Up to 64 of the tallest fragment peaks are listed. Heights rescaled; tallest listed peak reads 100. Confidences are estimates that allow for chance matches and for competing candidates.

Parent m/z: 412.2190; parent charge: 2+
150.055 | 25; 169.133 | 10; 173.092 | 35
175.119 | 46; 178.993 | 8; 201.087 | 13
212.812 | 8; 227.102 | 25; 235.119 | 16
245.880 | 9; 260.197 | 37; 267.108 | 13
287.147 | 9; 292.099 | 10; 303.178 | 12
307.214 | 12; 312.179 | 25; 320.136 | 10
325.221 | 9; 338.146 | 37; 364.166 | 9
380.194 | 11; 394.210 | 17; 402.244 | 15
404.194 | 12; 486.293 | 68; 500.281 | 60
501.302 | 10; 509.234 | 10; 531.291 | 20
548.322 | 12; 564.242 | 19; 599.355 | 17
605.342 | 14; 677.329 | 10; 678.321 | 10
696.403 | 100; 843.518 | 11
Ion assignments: 173.092 (a2) | 201.087 (b2) | 260.197 (y2) | 303.178 (y5-H2O++) | 312.179 (y5++) | 320.136 (b3-H2O) | 338.146 (b3) | 486.293 (y4) | 564.242 (b5) | 605.342 (y5-H2O) | 677.329 (b6)
Ranked matches:
1. AEHPELK, probability 95%
Formula: C36H58N10O12
Monoisotopic mass: 822.4236 Da
Intensity explained: 35%
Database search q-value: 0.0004

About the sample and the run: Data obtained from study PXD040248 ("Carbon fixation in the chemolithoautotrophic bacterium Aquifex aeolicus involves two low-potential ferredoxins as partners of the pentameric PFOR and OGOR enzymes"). Sample source (organism): Aquifex aeolicus. Recorded for this sample: strain: VF5; material: cells; medium: SME mineral medium with thiosulfate under H2/CO2; time: late exponential phase; extract: total protein extract (5% SDS), S-Trap digestion. Digest: trypsin. How were the spectra acquired? On Q Exactive, using HCD.